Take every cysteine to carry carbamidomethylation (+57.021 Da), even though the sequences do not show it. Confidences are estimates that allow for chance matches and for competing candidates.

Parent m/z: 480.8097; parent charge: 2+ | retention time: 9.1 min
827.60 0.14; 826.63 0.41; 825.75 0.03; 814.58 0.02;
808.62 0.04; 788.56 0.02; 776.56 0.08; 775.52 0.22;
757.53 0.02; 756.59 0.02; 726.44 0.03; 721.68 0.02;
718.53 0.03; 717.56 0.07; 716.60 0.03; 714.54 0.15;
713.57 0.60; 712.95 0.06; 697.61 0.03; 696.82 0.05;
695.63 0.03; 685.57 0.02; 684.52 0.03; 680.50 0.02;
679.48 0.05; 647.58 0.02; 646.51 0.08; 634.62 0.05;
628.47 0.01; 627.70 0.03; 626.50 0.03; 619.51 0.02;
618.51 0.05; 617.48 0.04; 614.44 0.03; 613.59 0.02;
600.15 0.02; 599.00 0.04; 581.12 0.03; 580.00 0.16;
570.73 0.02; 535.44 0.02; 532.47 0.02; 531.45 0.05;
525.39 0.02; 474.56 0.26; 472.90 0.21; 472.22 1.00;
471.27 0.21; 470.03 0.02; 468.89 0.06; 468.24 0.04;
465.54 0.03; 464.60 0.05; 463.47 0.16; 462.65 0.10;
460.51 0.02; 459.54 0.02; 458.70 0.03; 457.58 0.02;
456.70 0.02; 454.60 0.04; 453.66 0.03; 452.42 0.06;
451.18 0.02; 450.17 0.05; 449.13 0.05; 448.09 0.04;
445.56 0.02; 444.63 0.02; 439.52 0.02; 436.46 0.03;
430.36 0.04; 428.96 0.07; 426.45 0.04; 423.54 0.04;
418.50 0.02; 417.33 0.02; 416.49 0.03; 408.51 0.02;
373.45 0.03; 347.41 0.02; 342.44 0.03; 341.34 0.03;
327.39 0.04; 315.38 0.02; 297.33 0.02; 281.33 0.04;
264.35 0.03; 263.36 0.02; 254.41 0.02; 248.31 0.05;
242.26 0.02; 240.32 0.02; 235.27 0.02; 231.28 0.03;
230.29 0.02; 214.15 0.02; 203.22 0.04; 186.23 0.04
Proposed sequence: K(+6)ISTVVSSK(+6) 0.99
Modified residues: a heavy SILAC label on K1 and a heavy SILAC label on K9
Chemical formula: C29[13C]12H77N11O14
Monoisotopic mass: 959.6054 Da
Matched intensity: 41%
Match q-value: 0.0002
Protein match: Signal recognition particle 14 kDa protein (SRP14, P37108)
Species: Homo sapiens
Measured neutral mass: 959.605 Da
Annotated peaks: 472.22 (precursor-H2O++) | 713.57 (y7+) | 826.63 (y8+) | 714.54 (y7+ isotope) | 827.60 (y8+ isotope) | 634.62 (b6+) | 248.31 (b2+) | 426.45 (y4+) | 327.39 (y3+) | 617.48 (b6-NH3+) | 626.50 (y6+) | 231.28 (b2-NH3+) | 436.46 (b4+) | 525.39 (y5+)

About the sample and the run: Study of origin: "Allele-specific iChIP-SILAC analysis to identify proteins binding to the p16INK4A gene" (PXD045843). organism=Homo sapiens. SILAC heavy/light cells mixed, anti-FLAG iChIP, short SDS-PAGE cut into 6 gel pieces, in-gel trypsin digestion; nano-LC C18 reversed phase on LTQ Orbitrap Velos. Sample conditions: strain: HCT116; material: cells; treatment: anti-FLAG immunoprecipitation (iChIP of p16INK4A locus). Proteolysis was carried out with trypsin. Instrument: LTQ Orbitrap Velos; fragmentation: CID. Fragment masses are of low resolution, good to about 0.5 m/z.